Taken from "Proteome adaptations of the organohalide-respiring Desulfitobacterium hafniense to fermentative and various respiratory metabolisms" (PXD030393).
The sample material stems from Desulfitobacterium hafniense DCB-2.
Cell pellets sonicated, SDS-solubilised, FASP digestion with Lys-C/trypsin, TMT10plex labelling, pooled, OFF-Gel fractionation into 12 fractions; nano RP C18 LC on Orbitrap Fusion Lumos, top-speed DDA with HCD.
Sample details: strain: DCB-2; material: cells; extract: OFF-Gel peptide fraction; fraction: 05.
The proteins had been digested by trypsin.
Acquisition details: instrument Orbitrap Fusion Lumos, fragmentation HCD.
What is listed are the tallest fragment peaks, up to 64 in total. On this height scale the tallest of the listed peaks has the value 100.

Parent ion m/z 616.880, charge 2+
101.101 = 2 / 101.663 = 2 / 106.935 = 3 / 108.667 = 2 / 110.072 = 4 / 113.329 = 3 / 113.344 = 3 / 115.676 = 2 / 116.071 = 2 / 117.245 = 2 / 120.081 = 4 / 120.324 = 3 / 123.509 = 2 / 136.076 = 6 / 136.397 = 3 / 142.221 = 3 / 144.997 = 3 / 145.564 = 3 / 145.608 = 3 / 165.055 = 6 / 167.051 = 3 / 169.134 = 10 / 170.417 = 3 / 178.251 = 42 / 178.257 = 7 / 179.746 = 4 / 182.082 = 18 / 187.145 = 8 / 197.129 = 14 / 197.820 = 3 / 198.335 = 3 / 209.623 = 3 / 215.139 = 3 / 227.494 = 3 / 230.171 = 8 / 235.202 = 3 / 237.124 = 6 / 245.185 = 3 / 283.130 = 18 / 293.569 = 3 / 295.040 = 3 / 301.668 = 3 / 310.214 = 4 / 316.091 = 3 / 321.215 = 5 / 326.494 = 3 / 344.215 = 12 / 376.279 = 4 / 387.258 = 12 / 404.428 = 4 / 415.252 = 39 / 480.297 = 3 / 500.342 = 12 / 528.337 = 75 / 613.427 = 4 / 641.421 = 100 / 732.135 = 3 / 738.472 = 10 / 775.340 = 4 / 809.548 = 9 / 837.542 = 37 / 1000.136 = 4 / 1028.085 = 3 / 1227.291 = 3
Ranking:
- [+229.1629]-NAILPVITY | confident
Cleavages seen: 8 of 8
Taxon: Desulfitobacterium hafniense
Specificity: one end was not made by the enzyme
Fragment matches:
101.101 = 2 (?) / 101.663 = 2 (?) / 106.935 = 3 (?) / 108.667 = 2 (?) / 110.072 = 4 (?) / 113.329 = 3 (?) / 113.344 = 3 (?) / 115.676 = 2 (?) / 116.071 = 2 (?) / 117.245 = 2 (?) / 120.081 = 4 (?) / 120.324 = 3 (?) / 123.509 = 2 (?) / 136.076 = 6 (imm Y) / 136.397 = 3 (?) / 142.221 = 3 (?) / 144.997 = 3 (?) / 145.564 = 3 (?) / 145.608 = 3 (?) / 165.055 = 6 (?) / 167.051 = 3 (?) / 169.134 = 10 (int PV-CO) / 170.417 = 3 (?) / 178.251 = 42 (?) / 178.257 = 7 (?) / 179.746 = 4 (?) / 182.082 = 18 (y1) / 187.145 = 8 (int IT-CO) / 197.129 = 14 (int PV) / 197.820 = 3 (?) / 198.335 = 3 (?) / 209.623 = 3 (?) / 215.139 = 3 (int IT) / 227.494 = 3 (?) / 230.171 = 8 (tag ion) / 235.202 = 3 (?) / 237.124 = 6 (?) / 245.185 = 3 (?) / 283.130 = 18 (y2) / 293.569 = 3 (?) / 295.040 = 3 (?) / 301.668 = 3 (?) / 310.214 = 4 (int LPV) / 316.091 = 3 (?) / 321.215 = 5 (?) / 326.494 = 3 (?) / 344.215 = 12 (b1) / 376.279 = 4 (?) / 387.258 = 12 (a2) / 404.428 = 4 (?) / 415.252 = 39 (b2) / 480.297 = 3 (?) / 500.342 = 12 (a3) / 528.337 = 75 (b3) / 613.427 = 4 (a4) / 641.421 = 100 (b4) / 732.135 = 3 (?) / 738.472 = 10 (b5) / 775.340 = 4 (?) / 809.548 = 9 (a6) / 837.542 = 37 (b6) / 1000.136 = 4 (?) / 1028.085 = 3 (?) / 1227.291 = 3 (?)